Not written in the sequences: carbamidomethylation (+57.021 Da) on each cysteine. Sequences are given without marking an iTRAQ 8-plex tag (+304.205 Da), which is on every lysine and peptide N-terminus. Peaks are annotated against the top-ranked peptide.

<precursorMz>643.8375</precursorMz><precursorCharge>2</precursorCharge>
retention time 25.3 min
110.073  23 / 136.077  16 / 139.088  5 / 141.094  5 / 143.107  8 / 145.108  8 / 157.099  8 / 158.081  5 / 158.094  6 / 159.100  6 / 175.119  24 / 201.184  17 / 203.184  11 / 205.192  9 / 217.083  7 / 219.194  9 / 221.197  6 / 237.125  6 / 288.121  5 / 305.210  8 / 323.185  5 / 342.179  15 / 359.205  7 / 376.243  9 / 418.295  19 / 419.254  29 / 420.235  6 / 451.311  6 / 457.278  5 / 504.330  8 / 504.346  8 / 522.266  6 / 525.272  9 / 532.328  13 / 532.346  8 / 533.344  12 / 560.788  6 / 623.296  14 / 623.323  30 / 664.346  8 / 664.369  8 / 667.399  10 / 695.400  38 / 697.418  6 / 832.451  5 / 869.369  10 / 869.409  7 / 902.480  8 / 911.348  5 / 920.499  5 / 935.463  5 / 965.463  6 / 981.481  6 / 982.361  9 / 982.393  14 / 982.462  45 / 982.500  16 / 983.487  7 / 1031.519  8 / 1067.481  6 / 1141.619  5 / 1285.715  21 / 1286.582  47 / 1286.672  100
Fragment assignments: 175.119 = y1 +R | 359.205 = y3 +PS | 522.266 = y4 +Y | 623.323 = y5 +T | 869.369 = y7 +MD | 418.295 = b1 +L | 664.369 = b3 +MD | 158.094 = y1-NH3 | 342.179 = y3-NH3 | 1286.672 = prec | 136.077 = Imm-Y | 305.210 = tag ion
Candidates:
* LMDTYPSR - 0.95
PTMs: only the fixed ones; Calculated monoisotopic mass: 1285.6643 Da; Share of listed intensity explained: 31%; Bond coverage: 5 of 7

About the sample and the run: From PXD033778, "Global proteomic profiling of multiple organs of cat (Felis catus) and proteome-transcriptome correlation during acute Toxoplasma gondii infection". Sample organism: Felis catus. The digestion used trypsin. Data were collected on TripleTOF 5600.